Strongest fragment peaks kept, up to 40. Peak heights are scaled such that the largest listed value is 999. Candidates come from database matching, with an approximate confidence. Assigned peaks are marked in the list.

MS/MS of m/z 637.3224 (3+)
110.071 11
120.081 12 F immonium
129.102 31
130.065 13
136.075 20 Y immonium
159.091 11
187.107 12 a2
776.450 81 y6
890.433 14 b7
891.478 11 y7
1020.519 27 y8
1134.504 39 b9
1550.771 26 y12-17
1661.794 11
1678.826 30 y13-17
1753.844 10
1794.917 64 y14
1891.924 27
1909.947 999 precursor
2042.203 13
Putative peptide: DVQYRLDEDGFLRQR
Certainty: 0.90
Mods: none; Calculated mass: 1908.9442 Da; Matched intensity: 91%; Protein: Teneurin-3 (TENM3, A0A3Q1LVP8); Location: 2193-2207; Order not fixed by the main ion series: V2-D7, G10-R15

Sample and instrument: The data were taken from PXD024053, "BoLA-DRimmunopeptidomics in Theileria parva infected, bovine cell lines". The sample derives from Bos taurus. The workflow contained no protease digestion step.